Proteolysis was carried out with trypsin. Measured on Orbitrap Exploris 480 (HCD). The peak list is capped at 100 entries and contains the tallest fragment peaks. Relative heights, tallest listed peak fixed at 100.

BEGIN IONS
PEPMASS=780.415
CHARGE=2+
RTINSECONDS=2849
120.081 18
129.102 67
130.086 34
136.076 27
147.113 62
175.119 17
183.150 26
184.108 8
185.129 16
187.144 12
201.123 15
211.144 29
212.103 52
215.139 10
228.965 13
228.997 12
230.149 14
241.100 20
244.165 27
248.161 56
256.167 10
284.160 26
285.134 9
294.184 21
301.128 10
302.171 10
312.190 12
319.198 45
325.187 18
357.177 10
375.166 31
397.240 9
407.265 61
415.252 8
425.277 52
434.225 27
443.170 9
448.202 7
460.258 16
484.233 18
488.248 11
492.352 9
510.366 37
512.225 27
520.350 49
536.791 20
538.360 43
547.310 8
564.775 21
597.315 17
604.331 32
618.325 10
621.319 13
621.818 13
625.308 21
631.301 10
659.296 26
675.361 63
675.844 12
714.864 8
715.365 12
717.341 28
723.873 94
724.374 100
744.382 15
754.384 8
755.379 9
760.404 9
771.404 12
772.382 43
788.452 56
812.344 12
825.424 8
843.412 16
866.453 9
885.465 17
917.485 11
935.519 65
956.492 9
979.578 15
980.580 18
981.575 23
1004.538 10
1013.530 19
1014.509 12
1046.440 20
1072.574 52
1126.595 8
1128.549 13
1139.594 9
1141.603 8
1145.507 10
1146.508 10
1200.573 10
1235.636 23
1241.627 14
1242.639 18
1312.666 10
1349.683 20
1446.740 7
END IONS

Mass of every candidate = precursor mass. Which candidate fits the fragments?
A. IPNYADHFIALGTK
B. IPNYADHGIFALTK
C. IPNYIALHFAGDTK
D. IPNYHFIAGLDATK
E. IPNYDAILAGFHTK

D
Matching b and y ions: 13 for A, 15 for B, 13 for C, 28 for D and 13 for E.

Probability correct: 99%
Fragment assignments:
m/z 120.08: immonium F
m/z 129.10: y1-H2O
m/z 130.09: y1-NH3
m/z 136.08: immonium Y
m/z 147.11: y1
m/z 183.15: a2
m/z 184.11: int PN-CO
m/z 185.13: int IA
m/z 211.14: b2
m/z 212.10: int PN
m/z 230.15: y2-H2O
m/z 248.16: y2
m/z 285.13: int HF
m/z 301.13: int YH
m/z 302.17: y3-NH3
m/z 319.20: y3
m/z 325.19: b3
m/z 357.18: int AGLD
m/z 375.17: int PNY
m/z 434.23: y4
m/z 448.20: int YHF
m/z 460.26: a4
m/z 488.25: b4
m/z 512.23: int PNYH
m/z 536.79: y10(2+)
m/z 547.31: y5
m/z 597.32: a5
m/z 604.33: y6
m/z 618.33: y11(2+)
m/z 621.32: b11(2+)
m/z 621.82: b11(2+)+i
m/z 625.31: b5
m/z 659.30: int PNYHF
m/z 675.36: y7
m/z 714.86: y13-H2O(2+)
m/z 715.37: y13-NH3(2+)
m/z 723.87: y13(2+)
m/z 724.37: y13(2+)+i
m/z 744.38: a6
m/z 771.40: precursor-H2O(2+)
m/z 772.38: b6
m/z 788.45: y8
m/z 885.47: b7
m/z 935.52: y9
m/z 956.49: b8
m/z 1013.53: b9
m/z 1072.57: y10
m/z 1126.60: b10
m/z 1235.64: y11
m/z 1241.63: b11
m/z 1242.64: b11+i
m/z 1312.67: b12
m/z 1349.68: y12
m/z 1446.74: y13